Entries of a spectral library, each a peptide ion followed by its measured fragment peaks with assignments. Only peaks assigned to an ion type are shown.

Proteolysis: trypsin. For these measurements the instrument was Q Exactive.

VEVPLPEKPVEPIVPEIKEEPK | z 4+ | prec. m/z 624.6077
129.103,436 = y1-H2O+; 130.087,92 = y1-NH3+; 147.113,177 = y1+; 201.124,681 = a2+;
229.119,988 = b2+; 244.166,206 = y2+; 310.213,76 = internal VPL; 326.172,156 = internal EVP;
328.187,40 = b3+; 340.185,97 = internal LPE; 355.199,224 = y3-H2O+; 454.266,38 = internal EKPV;
468.282,56 = internal LPEK; 502.251,49 = y4+; 536.310,62 = b10-NH3++; 597.323,46 = internal PEIKE;
630.343,67 = y5+; 680.361,96 = internal PEKPVE; 726.369,225 = internal PEIKEE; 743.432,92 = y6+;
872.471,56 = y7+; 969.529,1000 = y8+; 989.581,87 = b9+; 1068.593,128 = y9+
ID confidence: 99%

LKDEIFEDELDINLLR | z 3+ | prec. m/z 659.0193
102.056,171 = imm. E; 120.081,1000 = imm. F; 175.120,421 = y1+; 271.177,94 = y2-NH3+;
288.204,91 = y2+; 358.160,51 = internal DEI; 374.118,51 = internal EDE; 401.289,51 = y3+;
486.259,48 = b4+; 515.333,408 = y4+; 628.414,342 = y5+; 743.446,649 = y6+;
746.409,50 = b6+; 856.531,69 = y7+; 990.477,57 = b8+
ID confidence: 98%

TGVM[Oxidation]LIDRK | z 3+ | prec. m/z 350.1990
104.053,61 = imm. M; 112.087,23 = imm. R-NH3; 129.102,1000 = y1-H2O+; 131.082,87 = a2+;
147.113,229 = y1+; 159.077,76 = b2+; 230.149,53 = a3+; 240.135,101 = b3-H2O+;
258.145,102 = b3+; 286.188,76 = y2-NH3+; 303.214,222 = y2+; 304.133,93 = internal GVM[Oxidation];
401.214,48 = y3-NH3+; 405.179,71 = b4+; 418.241,253 = y3+; 442.271,41 = y8-CH4SO++;
474.267,108 = y8++; 531.325,388 = y4+; 644.411,301 = y5+; 727.447,478 = y6-CH4SO+;
791.444,206 = y6+
ID confidence: 99%

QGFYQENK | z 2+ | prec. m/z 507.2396
101.070,141 = a1+; 102.056,44 = imm. E; 120.082,865 = imm. F; 129.103,574 = y1-H2O+;
130.086,140 = y1-NH3+; 136.076,1000 = imm. Y; 147.113,195 = y1+; 158.093,56 = a2+;
168.077,259 = b2-H2O+; 169.061,87 = b2-NH3+; 186.088,50 = b2+; 240.099,35 = internal QE-H2O;
243.145,22 = y2-H2O+; 244.130,97 = y2-NH3+; 258.108,39 = internal QE; 261.157,252 = y2+;
292.129,126 = internal YQ; 315.146,126 = b3-H2O+; 316.127,49 = b3-NH3+; 333.156,50 = b3+;
372.190,151 = y3-H2O+; 390.199,80 = y3+; 421.172,29 = internal YQE; 478.208,110 = b4-H2O+;
500.246,105 = y4-H2O+; 501.232,262 = y4-NH3+; 518.259,77 = y4+; 606.269,125 = b5-H2O+;
664.297,17 = y5-NH3+; 681.318,152 = y5+; 735.314,82 = b6-H2O+; 828.388,21 = y6+;
850.342,47 = b7-NH3+; 885.406,18 = y7+
ID confidence: 99%

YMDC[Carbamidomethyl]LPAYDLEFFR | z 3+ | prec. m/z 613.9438
120.081,1000 = imm. F; 136.076,861 = imm. Y; 141.103,103 = internal PA-CO; 158.093,78 = y1-NH3+;
169.097,134 = internal PA; 175.119,195 = y1+; 215.140,219 = internal LE-CO; 243.135,79 = internal LE;
267.117,121 = a2+; 276.067,49 = internal DC[Carbamidomethyl]; 295.112,81 = b2+; 305.161,84 = y2-NH3+;
322.187,48 = y2+; 332.161,72 = internal PAY; 407.108,39 = internal MDC[Carbamidomethyl]; 410.138,36 = b3+;
447.189,102 = internal PAYD; 469.256,248 = y3+; 598.299,200 = y4+; 711.387,332 = y5+;
826.409,189 = y6+; 989.478,181 = y7+; 1060.512,52 = y8+
ID confidence: 99%